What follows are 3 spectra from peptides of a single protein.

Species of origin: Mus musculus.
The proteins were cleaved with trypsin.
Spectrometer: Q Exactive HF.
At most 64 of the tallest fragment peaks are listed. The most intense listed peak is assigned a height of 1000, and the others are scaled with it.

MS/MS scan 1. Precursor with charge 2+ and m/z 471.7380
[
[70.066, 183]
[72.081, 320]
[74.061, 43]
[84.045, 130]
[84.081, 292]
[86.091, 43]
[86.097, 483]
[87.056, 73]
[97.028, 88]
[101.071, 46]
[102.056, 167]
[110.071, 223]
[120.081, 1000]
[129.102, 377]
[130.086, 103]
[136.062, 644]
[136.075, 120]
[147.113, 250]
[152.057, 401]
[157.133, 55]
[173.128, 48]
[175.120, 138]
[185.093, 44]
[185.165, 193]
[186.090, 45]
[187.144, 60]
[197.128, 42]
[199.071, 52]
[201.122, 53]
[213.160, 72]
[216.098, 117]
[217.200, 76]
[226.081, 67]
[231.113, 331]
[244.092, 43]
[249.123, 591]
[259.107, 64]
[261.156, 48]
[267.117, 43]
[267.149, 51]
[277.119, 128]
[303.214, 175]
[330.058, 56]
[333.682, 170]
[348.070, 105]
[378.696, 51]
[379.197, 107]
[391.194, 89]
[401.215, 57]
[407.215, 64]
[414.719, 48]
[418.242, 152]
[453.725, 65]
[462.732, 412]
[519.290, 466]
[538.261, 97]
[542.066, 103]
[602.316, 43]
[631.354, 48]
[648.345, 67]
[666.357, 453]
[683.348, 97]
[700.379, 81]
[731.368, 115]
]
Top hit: EFFTDRK
ID confidence: 0.99
Other possibilities: none found
Fragment ions:
[
[70.066, 183] ?
[72.081, 320] ?
[74.061, 43] T immonium
[84.045, 130] E-H2O immonium
[84.081, 292] K-NH3 immonium
[86.091, 43] ?
[86.097, 483] ?
[87.056, 73] ?
[97.028, 88] ?
[101.071, 46] ?
[102.056, 167] a1
[110.071, 223] ?
[120.081, 1000] F immonium
[129.102, 377] y1-H2O
[130.086, 103] y1-NH3
[136.062, 644] ?
[136.075, 120] ?
[147.113, 250] y1
[152.057, 401] ?
[157.133, 55] ?
[173.128, 48] ?
[175.120, 138] ?
[185.093, 44] ?
[185.165, 193] ?
[186.090, 45] ?
[187.144, 60] ?
[197.128, 42] ?
[199.071, 52] ?
[201.122, 53] ?
[213.160, 72] ?
[216.098, 117] ?
[217.200, 76] ?
[226.081, 67] ?
[231.113, 331] ?
[244.092, 43] ?
[249.123, 591] a2
[259.107, 64] b2-H2O
[261.156, 48] ?
[267.117, 43] ?
[267.149, 51] ?
[277.119, 128] b2
[303.214, 175] y2
[330.058, 56] ?
[333.682, 170] y5++
[348.070, 105] ?
[378.696, 51] ?
[379.197, 107] ?
[391.194, 89] ?
[401.215, 57] y3-NH3
[407.215, 64] y6++
[414.719, 48] ?
[418.242, 152] y3
[453.725, 65] ?
[462.732, 412] parent-H2O++
[519.290, 466] y4
[538.261, 97] ?
[542.066, 103] ?
[602.316, 43] ?
[631.354, 48] ?
[648.345, 67] y5-H2O
[666.357, 453] y5
[683.348, 97] ?
[700.379, 81] ?
[731.368, 115] ?
]

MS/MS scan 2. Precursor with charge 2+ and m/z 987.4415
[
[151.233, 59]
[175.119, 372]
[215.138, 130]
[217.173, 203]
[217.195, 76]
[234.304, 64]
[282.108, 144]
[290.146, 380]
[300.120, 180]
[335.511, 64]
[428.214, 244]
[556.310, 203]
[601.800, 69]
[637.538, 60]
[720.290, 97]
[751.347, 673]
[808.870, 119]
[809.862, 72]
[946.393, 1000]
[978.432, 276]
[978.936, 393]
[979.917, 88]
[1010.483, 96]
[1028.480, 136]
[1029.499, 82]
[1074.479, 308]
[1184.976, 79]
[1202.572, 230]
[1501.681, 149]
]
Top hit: EIDDPSDKKPEEWDDR
ID confidence: 0.99
Other possibilities: none found
Fragment ions:
[
[151.233, 59] ?
[175.119, 372] y1
[215.138, 130] a2
[217.173, 203] ?
[217.195, 76] ?
[234.304, 64] ?
[282.108, 144] int DPS-H2O
[290.146, 380] y2
[300.120, 180] int DPS
[335.511, 64] ?
[428.214, 244] int PSDK
[556.310, 203] int PSDKK
[601.800, 69] y9++
[637.538, 60] ?
[720.290, 97] y5
[751.347, 673] y12++
[808.870, 119] y13++
[809.862, 72] ?
[946.393, 1000] y7
[978.432, 276] parent-H2O++
[978.936, 393] parent-NH3++
[979.917, 88] ?
[1010.483, 96] b9-H2O
[1028.480, 136] b9
[1029.499, 82] b9 isotope
[1074.479, 308] y8
[1184.976, 79] ?
[1202.572, 230] y9
[1501.681, 149] y12
]

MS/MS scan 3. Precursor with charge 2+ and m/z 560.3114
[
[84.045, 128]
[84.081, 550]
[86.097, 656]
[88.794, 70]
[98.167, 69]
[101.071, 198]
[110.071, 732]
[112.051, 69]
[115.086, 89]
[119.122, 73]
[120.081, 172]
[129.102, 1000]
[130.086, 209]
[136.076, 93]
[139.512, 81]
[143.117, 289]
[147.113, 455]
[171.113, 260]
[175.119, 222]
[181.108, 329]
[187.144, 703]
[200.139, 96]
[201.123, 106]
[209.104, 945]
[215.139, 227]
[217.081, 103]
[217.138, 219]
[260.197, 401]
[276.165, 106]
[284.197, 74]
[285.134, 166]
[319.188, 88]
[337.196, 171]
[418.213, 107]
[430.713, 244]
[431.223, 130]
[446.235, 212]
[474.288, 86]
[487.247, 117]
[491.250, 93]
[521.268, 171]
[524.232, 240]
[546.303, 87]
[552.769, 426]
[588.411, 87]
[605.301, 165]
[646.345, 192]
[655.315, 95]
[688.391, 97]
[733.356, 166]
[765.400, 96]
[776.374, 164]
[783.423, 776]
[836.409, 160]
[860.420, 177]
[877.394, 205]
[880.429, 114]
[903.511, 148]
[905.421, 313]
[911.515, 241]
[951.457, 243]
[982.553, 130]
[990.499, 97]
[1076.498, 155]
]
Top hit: HAKPPDVDLK
ID confidence: 0.99
Other possibilities: none found
Fragment ions:
[
[84.045, 128] ?
[84.081, 550] K-NH3 immonium
[86.097, 656] L/I immonium
[88.794, 70] ?
[98.167, 69] ?
[101.071, 198] ?
[110.071, 732] H immonium
[112.051, 69] ?
[115.086, 89] ?
[119.122, 73] ?
[120.081, 172] ?
[129.102, 1000] y1-H2O
[130.086, 209] y1-NH3
[136.076, 93] ?
[139.512, 81] ?
[143.117, 289] ?
[147.113, 455] y1
[171.113, 260] ?
[175.119, 222] ?
[181.108, 329] a2
[187.144, 703] ?
[200.139, 96] int AK
[201.123, 106] ?
[209.104, 945] b2
[215.139, 227] ?
[217.081, 103] ?
[217.138, 219] ?
[260.197, 401] y2
[276.165, 106] ?
[284.197, 74] ?
[285.134, 166] ?
[319.188, 88] b3-H2O
[337.196, 171] b3
[418.213, 107] ?
[430.713, 244] b8++
[431.223, 130] ?
[446.235, 212] ?
[474.288, 86] y4
[487.247, 117] b9++
[491.250, 93] ?
[521.268, 171] ?
[524.232, 240] int PPDVD
[546.303, 87] ?
[552.769, 426] ?
[588.411, 87] ?
[605.301, 165] ?
[646.345, 192] ?
[655.315, 95] ?
[688.391, 97] ?
[733.356, 166] ?
[765.400, 96] y7-H2O
[776.374, 164] ?
[783.423, 776] y7
[836.409, 160] ?
[860.420, 177] b8
[877.394, 205] ?
[880.429, 114] ?
[903.511, 148] ?
[905.421, 313] ?
[911.515, 241] y8
[951.457, 243] ?
[982.553, 130] y9
[990.499, 97] ?
[1076.498, 155] ?
]

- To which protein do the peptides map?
  Calmegin (Clgn, P52194).

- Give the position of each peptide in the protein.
  HAKPPDVDLK (209-218), EFFTDRK (219-225), EIDDPSDKKPEEWDDR (266-281).

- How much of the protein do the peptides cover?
  5% coverage, from 33 of 611 residues.